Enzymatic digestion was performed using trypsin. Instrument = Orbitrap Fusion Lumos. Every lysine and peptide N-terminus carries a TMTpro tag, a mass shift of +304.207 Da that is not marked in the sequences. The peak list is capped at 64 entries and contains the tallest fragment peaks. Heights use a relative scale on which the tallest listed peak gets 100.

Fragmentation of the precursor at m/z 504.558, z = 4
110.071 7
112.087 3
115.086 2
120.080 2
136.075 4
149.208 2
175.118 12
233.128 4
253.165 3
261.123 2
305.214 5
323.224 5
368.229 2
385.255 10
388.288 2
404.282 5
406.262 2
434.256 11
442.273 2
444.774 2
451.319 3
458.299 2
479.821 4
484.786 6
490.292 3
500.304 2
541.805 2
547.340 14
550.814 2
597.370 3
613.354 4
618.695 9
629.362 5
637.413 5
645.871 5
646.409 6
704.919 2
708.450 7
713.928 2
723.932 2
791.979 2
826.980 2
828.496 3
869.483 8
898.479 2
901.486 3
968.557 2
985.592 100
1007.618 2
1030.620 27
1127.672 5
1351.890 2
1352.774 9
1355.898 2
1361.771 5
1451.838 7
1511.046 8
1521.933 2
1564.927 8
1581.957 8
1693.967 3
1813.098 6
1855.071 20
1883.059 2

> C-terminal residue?
That is arginine (R).

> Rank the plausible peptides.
{"EIVIRDPYALRPLR": 0.99}

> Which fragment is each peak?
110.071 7 ?
112.087 3 immonium R-NH3
115.086 2 ?
120.080 2 ?
136.075 4 immonium Y
149.208 2 ?
175.118 12 y(1)
233.128 4 PY-CO internal
253.165 3 ?
261.123 2 PY internal
305.214 5 intact tag
323.224 5 ?
368.229 2 y(3)-NH3
385.255 10 y(3)
388.288 2 ?
404.282 5 ?
406.262 2 a(1)
434.256 11 b(1)
442.273 2 ?
444.774 2 y(7) 2+
451.319 3 ?
458.299 2 b(5) 2+
479.821 4 ?
484.786 6 y(8)-NH3 2+
490.292 3 y(12) 3+
500.304 2 precursor-NH3 4+
541.805 2 y(9)-H2O 2+
547.340 14 b(2)
550.814 2 y(9) 2+
597.370 3 ?
613.354 4 ?
618.695 9 ?
629.362 5 ?
637.413 5 y(5)-NH3
645.871 5 b(8) 2+
646.409 6 b(3)
704.919 2 ?
708.450 7 y(6)-NH3
713.928 2 ?
723.932 2 ?
791.979 2 ?
826.980 2 ?
828.496 3 ?
869.483 8 ?
898.479 2 ?
901.486 3 ?
968.557 2 y(8)-NH3
985.592 100 y(8)
1007.618 2 ?
1030.620 27 b(6)
1127.672 5 b(7)
1351.890 2 ?
1352.774 9 y(11)-NH3
1355.898 2 ?
1361.771 5 b(9)
1451.838 7 y(12)-NH3
1511.046 8 ?
1521.933 2 ?
1564.927 8 y(13)-NH3
1581.957 8 y(13)
1693.967 3 ?
1813.098 6 ?
1855.071 20 ?
1883.059 2 ?

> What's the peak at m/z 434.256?
That peak, m/z 434.256, is b(1): the first residue (E), charge 1+.

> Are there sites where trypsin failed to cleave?
1 altogether: after R5.

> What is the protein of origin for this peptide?
Phosphorylase b kinase gamma catalytic chain, skeletal muscle/heart isoform (Phkg1, P07934), residues 331 to 344.

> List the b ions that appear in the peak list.
b1, b2, b3, b5, b6, b7, b8 and b9.